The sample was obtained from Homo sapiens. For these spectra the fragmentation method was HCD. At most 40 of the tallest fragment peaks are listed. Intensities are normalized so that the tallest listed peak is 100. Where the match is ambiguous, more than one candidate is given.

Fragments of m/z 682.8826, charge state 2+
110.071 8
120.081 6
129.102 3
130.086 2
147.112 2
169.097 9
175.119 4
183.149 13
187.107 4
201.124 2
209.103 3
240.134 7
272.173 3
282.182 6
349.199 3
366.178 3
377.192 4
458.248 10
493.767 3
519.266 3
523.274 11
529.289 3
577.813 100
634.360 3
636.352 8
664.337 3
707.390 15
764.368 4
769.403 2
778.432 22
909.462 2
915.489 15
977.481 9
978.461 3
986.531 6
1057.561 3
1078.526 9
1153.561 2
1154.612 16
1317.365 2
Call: PLPAAHAALHNPR
Conf.: confident
Mods: none; Molecular formula: C61H97N21O15; Mass error: +2.4 ppm; Share of listed intensity explained: 81%; Bond coverage: 11 of 12; Precursor neutral mass: 1363.751 Da; Residues the ladder does not order: H10-N11
Ion assignments:
110.071 8 imm(H)
120.081 6 n/a
129.102 3 n/a
130.086 2 n/a
147.112 2 n/a
169.097 9 PA internal
175.119 4 y1
183.149 13 a2
187.107 4 n/a
201.124 2 n/a
209.103 3 AH internal
240.134 7 PAA internal
272.173 3 y2
282.182 6 LPA internal
349.199 3 n/a
366.178 3 n/a
377.192 4 PAAH internal
458.248 10 y8++
493.767 3 y9++
519.266 3 PAAHAA internal
523.274 11 y4
529.289 3 y10++
577.813 100 y11++
634.360 3 y12++
636.352 8 y5
664.337 3 n/a
707.390 15 y6
764.368 4 n/a
769.403 2 n/a
778.432 22 y7
909.462 2 n/a
915.489 15 y8
977.481 9 n/a
978.461 3 n/a
986.531 6 y9
1057.561 3 y10
1078.526 9 n/a
1153.561 2 n/a
1154.612 16 y11
1317.365 2 n/a